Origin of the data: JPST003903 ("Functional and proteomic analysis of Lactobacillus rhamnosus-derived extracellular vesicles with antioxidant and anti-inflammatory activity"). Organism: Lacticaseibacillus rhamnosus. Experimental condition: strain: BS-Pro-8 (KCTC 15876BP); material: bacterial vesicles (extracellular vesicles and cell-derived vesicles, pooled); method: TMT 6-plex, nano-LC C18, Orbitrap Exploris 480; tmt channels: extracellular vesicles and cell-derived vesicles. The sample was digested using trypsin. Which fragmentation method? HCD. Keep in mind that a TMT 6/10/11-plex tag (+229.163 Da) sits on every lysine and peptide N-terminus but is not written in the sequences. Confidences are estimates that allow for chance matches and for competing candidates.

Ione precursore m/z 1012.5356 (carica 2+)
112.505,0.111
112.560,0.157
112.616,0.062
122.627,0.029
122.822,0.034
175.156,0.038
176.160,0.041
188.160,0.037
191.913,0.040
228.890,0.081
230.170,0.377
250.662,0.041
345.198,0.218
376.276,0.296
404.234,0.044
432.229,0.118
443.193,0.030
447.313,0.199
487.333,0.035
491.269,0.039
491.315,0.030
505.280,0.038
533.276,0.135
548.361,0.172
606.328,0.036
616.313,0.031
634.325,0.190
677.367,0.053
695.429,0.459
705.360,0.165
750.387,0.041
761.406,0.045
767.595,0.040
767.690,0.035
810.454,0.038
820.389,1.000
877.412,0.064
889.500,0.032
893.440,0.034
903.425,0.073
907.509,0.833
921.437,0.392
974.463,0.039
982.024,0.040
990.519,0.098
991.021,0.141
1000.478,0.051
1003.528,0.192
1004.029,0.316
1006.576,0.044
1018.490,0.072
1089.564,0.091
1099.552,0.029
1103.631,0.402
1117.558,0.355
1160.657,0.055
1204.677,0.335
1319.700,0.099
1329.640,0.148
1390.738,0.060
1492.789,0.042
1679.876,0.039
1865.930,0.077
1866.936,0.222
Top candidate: DSTTADTPVPDFTAK
Confidence: 99%
Elemental formula: C83[13C]8H144N18[15N]2O31 | Intensity explained: 80% | Neutral mass: 2023.057 Da | Stretches of unproven order: none
Identified fragments: 376.276 -> y1, 447.313 -> y2, 548.361 -> y3, 695.429 -> y4, 810.454 -> y5, 907.509 -> y6, 1006.576 -> y7, 1103.631 -> y8, 1204.677 -> y9, 1319.700 -> y10, 1390.738 -> y11, 1679.876 -> y14, 345.198 -> b1, 432.229 -> b2, 533.276 -> b3, 634.325 -> b4, 705.360 -> b5, 820.389 -> b6, 921.437 -> b7, 1018.490 -> b8, 1117.558 -> b9, 1329.640 -> b11, 889.500 -> y6-H2O, 616.313 -> b4-H2O, 903.425 -> b7-H2O, 1000.478 -> b8-H2O, 1099.552 -> b9-H2O, 404.234 -> a2, 505.280 -> a3, 606.328 -> a4, 677.367 -> a5, 893.440 -> a7, 1089.564 -> a9, 1003.528 -> prec-H2O^2, 1004.029 -> prec-NH3^2, 230.170 -> cleaved tag